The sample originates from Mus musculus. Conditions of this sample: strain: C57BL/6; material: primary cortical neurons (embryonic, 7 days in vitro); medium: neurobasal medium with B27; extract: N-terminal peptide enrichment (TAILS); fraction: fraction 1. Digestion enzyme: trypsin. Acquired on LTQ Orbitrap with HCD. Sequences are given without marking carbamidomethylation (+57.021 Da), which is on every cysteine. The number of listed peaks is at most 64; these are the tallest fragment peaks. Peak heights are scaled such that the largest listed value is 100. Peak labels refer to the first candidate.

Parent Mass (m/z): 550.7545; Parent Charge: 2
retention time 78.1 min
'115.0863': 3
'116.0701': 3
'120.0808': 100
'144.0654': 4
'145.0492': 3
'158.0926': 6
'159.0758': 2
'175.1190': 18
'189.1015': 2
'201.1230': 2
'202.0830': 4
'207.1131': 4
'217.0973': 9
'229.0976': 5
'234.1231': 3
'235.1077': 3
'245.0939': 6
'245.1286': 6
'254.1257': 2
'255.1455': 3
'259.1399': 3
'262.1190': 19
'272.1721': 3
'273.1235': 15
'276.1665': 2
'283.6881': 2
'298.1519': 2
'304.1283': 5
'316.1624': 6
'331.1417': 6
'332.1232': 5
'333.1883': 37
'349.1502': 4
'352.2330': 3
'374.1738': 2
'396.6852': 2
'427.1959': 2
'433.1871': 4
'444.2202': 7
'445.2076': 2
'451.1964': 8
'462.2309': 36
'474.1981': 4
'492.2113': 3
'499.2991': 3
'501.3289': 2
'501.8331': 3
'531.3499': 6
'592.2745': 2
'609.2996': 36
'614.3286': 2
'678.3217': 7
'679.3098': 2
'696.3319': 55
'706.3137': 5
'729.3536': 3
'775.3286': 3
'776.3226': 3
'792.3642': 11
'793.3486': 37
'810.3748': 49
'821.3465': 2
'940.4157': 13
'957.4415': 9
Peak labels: y1 = 175.1190 | y2 = 276.1665 | y3 = 333.1883 | y4 = 462.2309 | y5 = 609.2996 | y6 = 696.3319 | y7 = 810.3748 | y8 = 957.4415 | b1 = 144.0654 | b4 = 492.2113 | y1-NH3 = 158.0926 | y2-NH3 = 259.1399 | y3-NH3 = 316.1624 | y4-H2O = 444.2202 | y4-NH3 = 445.2076 | y5-NH3 = 592.2745 | y6-H2O = 678.3217 | y6-NH3 = 679.3098 | y7-H2O = 792.3642 | y7-NH3 = 793.3486 | y7-H2O++ = 396.6852 | y8-NH3 = 940.4157 | b2-H2O = 273.1235 | b4-H2O = 474.1981 | a1 = 116.0701 | GT internal = 159.0758 | NS internal = 202.0830 | SF-CO internal = 207.1131 | SF-H2O internal = 217.0973 | FN-CO internal = 234.1231 | SF internal = 235.1077 | FN internal = 262.1190 | FNS-H2O internal = 331.1417 | FNS internal = 349.1502 | imm(F) = 120.0808
Rank 1: (ac)-TFNSFEGTR
Reliability: 99%
Error: +0.9 ppm
Intensity explained: 84%
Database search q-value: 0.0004
Source protein: E3 ubiquitin-protein ligase XIAP (Xiap, Q60989)
Observed mass: 1099.494 Da
Order taken from the database: none